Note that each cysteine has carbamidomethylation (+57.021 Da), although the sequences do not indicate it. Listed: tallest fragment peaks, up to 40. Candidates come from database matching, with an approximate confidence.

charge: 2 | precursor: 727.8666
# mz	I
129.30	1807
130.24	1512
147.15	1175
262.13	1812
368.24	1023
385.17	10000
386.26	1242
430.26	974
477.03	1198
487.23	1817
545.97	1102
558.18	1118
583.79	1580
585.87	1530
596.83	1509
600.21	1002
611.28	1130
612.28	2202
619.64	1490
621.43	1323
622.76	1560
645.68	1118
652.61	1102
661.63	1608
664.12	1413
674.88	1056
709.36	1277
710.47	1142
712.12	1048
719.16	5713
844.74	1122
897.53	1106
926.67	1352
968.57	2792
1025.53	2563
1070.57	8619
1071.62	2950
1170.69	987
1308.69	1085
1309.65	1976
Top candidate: RIDPETGQAGPADK, 99%
Modifications: none | Formula: C60H99N19O23 | Error: +1.7 ppm | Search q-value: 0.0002 | Protein: Sulfate adenylyltransferase subunit 1 (cysN, A9W4X1) | Location: 370-383 | Residues the ladder does not order: R1-D3, P4-E5, T6-Q8, P11-A12
Fragment annotation:
  147.15 y1
  262.13 y2
  368.24 b3-NH3
  385.17 b3
  386.26 b3 isotope
  430.26 y4
  487.23 y5
  558.18 y6
  611.28 b5
  719.16 parent-H2O++
  897.53 b8
  968.57 b9
  1025.53 b10
  1070.57 y11
  1071.62 y11 isotope
  1308.69 b13

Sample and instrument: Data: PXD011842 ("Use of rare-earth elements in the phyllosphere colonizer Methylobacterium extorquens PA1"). Material from Methylorubrum extorquens PA1 was analysed. Proteins were digested with trypsin. Instrument and fragmentation method: Orbitrap Fusion, HCD. MS2 resolution: low (0.5 m/z tolerance).